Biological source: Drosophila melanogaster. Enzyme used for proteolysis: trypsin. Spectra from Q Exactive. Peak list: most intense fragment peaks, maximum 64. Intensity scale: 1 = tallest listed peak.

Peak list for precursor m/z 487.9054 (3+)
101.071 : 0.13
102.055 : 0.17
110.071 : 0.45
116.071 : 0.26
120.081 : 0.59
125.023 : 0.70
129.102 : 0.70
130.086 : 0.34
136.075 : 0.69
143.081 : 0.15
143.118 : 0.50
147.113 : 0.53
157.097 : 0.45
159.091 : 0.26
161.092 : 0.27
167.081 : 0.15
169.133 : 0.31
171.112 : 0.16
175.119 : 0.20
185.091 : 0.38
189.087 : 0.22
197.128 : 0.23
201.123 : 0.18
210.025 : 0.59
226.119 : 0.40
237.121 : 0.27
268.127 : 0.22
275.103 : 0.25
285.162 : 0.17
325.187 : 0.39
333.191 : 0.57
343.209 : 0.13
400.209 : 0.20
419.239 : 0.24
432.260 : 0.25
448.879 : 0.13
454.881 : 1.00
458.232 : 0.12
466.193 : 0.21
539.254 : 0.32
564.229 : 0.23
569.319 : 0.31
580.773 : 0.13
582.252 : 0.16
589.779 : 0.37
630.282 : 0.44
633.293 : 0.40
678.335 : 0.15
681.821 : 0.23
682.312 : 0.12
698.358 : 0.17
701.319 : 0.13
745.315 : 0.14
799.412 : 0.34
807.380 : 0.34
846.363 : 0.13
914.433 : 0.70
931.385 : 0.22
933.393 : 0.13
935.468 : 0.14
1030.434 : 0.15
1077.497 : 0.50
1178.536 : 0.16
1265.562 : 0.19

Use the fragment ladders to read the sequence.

From precursor m/z 487.9054 and charge 3+, the neutral mass comes to 1460.694 Da.

Take water plus a proton (19.018) as the start and read the y series from the C-terminus:
y1 147.113: +128.095 = K
y2 333.191: +186.078 = W
y3 432.260: +99.069 = V
y4 569.319: +137.059 = H
y5 698.358: +129.039 = E
y6 799.412: +101.054 = T
y7 914.433: +115.021 = D
y8 1077.497: +163.064 = Y
y9 1178.536: +101.039 = T
y10 1265.562: +87.026 = S
Whole peptide (MH+) minus the last y ion: 196.14 = a mass that would fit P + V

b series, read from the N-terminus, starting from a proton (1.007):
b2 197.128: +196.121 = a mass that would fit P + V
b 1030.434: +833.306 = an unresolved gap
From the last b ion up to MH+ less water: 413.26 = an unresolved gap

What the steps support is <196.121>STYDTEHVWK; they leave the rest open.

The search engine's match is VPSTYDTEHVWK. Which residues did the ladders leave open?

- VP: calculated 196.121, observed 196.121
Its calculated mass is 1460.694 Da, and the precursor gives 1460.694.

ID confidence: secure, 99%
Assignments: 102.055 [immonium E], 110.071 [immonium H], 129.102 [y1-18], 130.086 [y1-17], 136.075 [immonium Y], 147.113 [y1], 157.097 [int(PS-28)], 159.091 [immonium W], 161.092 [int(ST-28)], 167.081 [int(PS-18)], 169.133 [a2], 185.091 [int(PS)], 189.087 [int(ST)], 197.128 [b2], 285.162 [y4^2+], 333.191 [y2], 400.209 [y6^2+], 432.260 [y3], 454.881 [y11^3+], 539.254 [y8^2+], 564.229 [int(PSTYD)], 569.319 [y4], 580.773 [y9-18^2+], 589.779 [y9^2+], 633.293 [y10^2+], 681.821 [y11^2+], 698.358 [y5], 799.412 [y6], 914.433 [y7], 1030.434 [b9], 1077.497 [y8], 1178.536 [y9], 1265.562 [y10]